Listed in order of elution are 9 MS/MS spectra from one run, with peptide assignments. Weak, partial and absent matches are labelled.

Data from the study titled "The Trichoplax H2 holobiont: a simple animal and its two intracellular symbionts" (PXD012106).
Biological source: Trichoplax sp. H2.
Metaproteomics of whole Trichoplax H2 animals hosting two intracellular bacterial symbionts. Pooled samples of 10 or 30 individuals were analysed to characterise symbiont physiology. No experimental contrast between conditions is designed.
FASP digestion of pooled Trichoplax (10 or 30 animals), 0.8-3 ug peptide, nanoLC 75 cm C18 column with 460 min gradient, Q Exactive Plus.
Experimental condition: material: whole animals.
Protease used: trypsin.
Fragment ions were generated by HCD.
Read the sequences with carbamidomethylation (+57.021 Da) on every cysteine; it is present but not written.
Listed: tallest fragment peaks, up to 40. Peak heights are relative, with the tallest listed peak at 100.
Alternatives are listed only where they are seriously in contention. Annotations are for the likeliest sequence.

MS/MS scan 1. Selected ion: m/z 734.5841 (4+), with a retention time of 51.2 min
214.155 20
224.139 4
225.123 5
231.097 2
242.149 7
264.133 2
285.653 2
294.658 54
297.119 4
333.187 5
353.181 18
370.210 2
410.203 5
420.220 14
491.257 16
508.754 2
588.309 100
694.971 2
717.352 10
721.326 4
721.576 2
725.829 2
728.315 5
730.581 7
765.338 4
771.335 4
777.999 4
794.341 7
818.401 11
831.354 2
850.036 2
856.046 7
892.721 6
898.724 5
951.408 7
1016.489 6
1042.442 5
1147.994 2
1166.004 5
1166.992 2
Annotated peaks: {"a2": 214.155, "b2-18": 224.139, "b2-17": 225.123, "internal TE": 231.097, "b2": 242.149, "y6-18(2+)": 285.653, "y6(2+)": 294.658, "y3": 333.187, "b3-17": 353.181, "b3": 370.210, "b4-17": 410.203, "y4": 420.220, "y5": 491.257, "y10(2+)": 508.754, "y6": 588.309, "y7": 717.352, "y21(3+)": 765.338, "y22(3+)": 794.341, "y8": 818.401, "y24(3+)": 856.046, "y25(3+)": 898.724, "b17-18(2+)": 951.408, "b10-18": 1042.442, "b21-17(2+)": 1166.004}
Top candidate: QLQGQSSSEDSKDRDEEPTTEPASTGR - 90%
Mods: none; Mass error: -0.1 ppm

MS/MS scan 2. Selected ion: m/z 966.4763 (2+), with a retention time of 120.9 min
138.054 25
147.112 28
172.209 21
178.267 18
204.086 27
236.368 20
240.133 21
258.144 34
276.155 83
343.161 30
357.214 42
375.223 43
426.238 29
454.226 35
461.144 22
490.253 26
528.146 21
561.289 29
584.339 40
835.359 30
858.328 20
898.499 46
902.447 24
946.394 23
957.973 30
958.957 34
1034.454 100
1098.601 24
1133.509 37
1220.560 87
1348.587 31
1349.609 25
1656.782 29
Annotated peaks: {"y1": 147.112, "y2-18": 258.144, "y2": 276.155, "internal LDN": 343.161, "b3": 357.214, "y3": 375.223, "b4-17": 454.226, "internal NCAD": 461.144, "y4": 490.253, "y5": 561.289, "b5": 584.339, "y7": 835.359, "b8": 898.499, "y8-17": 946.394, "prec-17(2+)": 957.973, "y9": 1034.454, "y10": 1133.509, "y11": 1220.560, "b15": 1656.782}
Top candidate: KLDNLQSVAQNCADVEK - 99%
Mods: only the fixed ones; Mass error: -2.0 ppm

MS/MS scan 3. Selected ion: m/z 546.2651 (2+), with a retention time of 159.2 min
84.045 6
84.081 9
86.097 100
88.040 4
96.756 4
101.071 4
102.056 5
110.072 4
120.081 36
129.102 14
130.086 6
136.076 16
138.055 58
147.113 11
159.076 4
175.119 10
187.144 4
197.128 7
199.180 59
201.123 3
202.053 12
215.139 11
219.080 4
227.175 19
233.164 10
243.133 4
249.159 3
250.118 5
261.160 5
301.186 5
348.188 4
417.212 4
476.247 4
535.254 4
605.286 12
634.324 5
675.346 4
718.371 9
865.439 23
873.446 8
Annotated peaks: {"imm K-17": 84.081, "imm F": 120.081, "y1-18": 129.102, "y1-17": 130.086, "imm Y": 136.076, "y1": 147.113, "b2": 219.080, "y5": 675.346, "y7": 873.446}
Top candidate: AM(ox)PTFAFYK - 90%
Mods: oxidation on M2; Mass error: -0.1 ppm

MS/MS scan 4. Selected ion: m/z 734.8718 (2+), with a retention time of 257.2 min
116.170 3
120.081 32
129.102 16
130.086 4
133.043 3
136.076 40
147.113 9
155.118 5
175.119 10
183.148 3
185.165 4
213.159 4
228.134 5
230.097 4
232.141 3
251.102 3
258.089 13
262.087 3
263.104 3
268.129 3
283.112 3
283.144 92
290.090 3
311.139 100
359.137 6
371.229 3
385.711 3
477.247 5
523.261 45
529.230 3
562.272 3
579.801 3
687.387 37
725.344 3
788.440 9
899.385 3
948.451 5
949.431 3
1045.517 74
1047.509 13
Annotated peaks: {"imm F": 120.081, "y1-18": 129.102, "y1-17": 130.086, "imm C(cam)": 133.043, "imm Y": 136.076, "y1": 147.113, "internal PC-28": 230.097, "internal PC": 258.089, "internal CT": 262.087, "a2": 283.144, "b2": 311.139, "internal PCT": 359.137, "y7-18(2+)": 385.711, "y4": 477.247, "y9(2+)": 523.261, "y10(2+)": 579.801, "y6": 687.387, "y7": 788.440, "y8": 948.451, "y9": 1045.517}
Top candidate: YFIPCTPLGCLK - 99%
Mods: only the fixed ones; Mass error: +2.5 ppm

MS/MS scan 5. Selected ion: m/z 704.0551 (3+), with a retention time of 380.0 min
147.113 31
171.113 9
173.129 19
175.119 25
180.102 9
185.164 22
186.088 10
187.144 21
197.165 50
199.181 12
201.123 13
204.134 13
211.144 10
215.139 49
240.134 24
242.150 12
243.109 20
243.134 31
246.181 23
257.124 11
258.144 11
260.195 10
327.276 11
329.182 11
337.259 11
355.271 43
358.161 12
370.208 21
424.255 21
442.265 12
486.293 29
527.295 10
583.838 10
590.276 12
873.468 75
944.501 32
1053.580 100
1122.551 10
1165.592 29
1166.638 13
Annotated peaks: {"y1": 147.113, "b2": 171.113, "b3-18": 240.134, "internal AGI": 242.150, "y2": 246.181, "internal ANA": 257.124, "b3": 258.144, "internal GSIA": 329.182, "internal AIAN": 370.208, "b5-18": 424.255, "b5": 442.265, "y5": 590.276, "y8": 873.468, "y9": 944.501, "b12": 1166.638}
Top candidate: LGSIAIANAINQAGILNDDVK - 90%
Mods: none; Mass error: +0.2 ppm

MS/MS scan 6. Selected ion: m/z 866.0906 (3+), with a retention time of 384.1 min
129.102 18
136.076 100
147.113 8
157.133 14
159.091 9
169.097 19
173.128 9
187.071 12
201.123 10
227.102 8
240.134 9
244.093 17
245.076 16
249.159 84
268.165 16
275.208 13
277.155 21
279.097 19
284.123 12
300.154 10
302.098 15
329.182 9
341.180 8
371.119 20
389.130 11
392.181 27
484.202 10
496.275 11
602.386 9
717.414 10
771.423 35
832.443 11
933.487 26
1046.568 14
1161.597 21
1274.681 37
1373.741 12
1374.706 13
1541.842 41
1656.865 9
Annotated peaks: {"a2": 157.133, "imm W": 159.091, "b3": 300.154}
Top candidate: AIDAECSPNSTAAAQNILHTWAVR - 50%; alternatively MFIGGLSWM(ox)TNTEKLREYFEK - 10%
Another precursor seems to contribute: IYDEGSIYDPAVLDITDDDIVKK (3+), giving y1 147.113, y2 275.208, b2 277.155, b3 392.181, y5 602.386, y6 717.414, y7 832.443, y8 933.487, y9 1046.568, y10 1161.597, y11 1274.681, y14 1541.842, y15 1656.865

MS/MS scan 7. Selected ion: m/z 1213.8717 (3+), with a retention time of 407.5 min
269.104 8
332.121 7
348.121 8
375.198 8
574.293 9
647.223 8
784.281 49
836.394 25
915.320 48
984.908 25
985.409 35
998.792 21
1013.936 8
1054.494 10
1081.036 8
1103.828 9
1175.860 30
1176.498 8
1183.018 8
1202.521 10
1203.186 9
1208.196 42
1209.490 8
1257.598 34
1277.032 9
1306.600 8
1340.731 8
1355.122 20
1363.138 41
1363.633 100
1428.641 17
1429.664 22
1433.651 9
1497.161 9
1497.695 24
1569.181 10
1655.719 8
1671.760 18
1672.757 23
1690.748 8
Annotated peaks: {"internal HM": 269.104, "y3": 375.198, "y5": 574.293, "b5": 647.223, "b6": 784.281, "y14(2+)": 836.394, "b7": 915.320, "b15(2+)": 984.908, "b15(2+) iso1": 985.409, "prec-17(3+)": 1208.196, "y22(2+)": 1363.138, "y22(2+) iso1": 1363.633, "y23(2+)": 1428.641, "y24(2+)": 1497.161, "b25(2+)": 1569.181, "y14": 1671.760, "y14 iso1": 1672.757}
Top candidate: DTDWEHMPDLFFYRDPEEVEKEEQAQNNK - 90%
Mods: none; Mass error: +1.0 ppm

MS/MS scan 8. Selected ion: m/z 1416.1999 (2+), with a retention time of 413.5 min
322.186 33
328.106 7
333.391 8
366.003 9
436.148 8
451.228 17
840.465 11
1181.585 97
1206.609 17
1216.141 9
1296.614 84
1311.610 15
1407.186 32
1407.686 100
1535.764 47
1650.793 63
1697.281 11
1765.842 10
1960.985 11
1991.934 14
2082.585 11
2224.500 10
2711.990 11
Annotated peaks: {"y2": 322.186, "y3": 451.228, "b7": 840.465, "b10": 1181.585, "y10": 1206.609, "b11": 1296.614, "prec-18(2+)": 1407.186, "prec-17(2+)": 1407.686, "y13": 1535.764, "y14": 1650.793, "y17": 1991.934}
Top candidate: IPWLSSRPEDDSIESVQQALEEFR - 90%
Mods: none; Mass error: +2.8 ppm

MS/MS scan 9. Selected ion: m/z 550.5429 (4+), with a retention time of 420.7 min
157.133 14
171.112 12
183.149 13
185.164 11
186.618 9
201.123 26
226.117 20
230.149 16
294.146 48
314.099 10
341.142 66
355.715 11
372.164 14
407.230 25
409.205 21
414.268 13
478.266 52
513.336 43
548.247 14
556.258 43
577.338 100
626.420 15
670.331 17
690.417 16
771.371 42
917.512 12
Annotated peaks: {"internal LG": 171.112, "internal PQ": 226.117, "y2-64": 230.149, "y2": 294.146, "internal PQD": 341.142, "b3": 372.164, "y3": 407.230, "y4-64": 414.268, "y4": 478.266, "y5-64": 513.336, "b10(2+)": 556.258, "y5": 577.338, "y6-64": 626.420, "b6": 670.331, "y6": 690.417, "b7": 771.371}
Top candidate: FSHLGQTPQDIADVIVALM(ox)K - 90%
Mods: oxidation on M19; Mass error: +0.9 ppm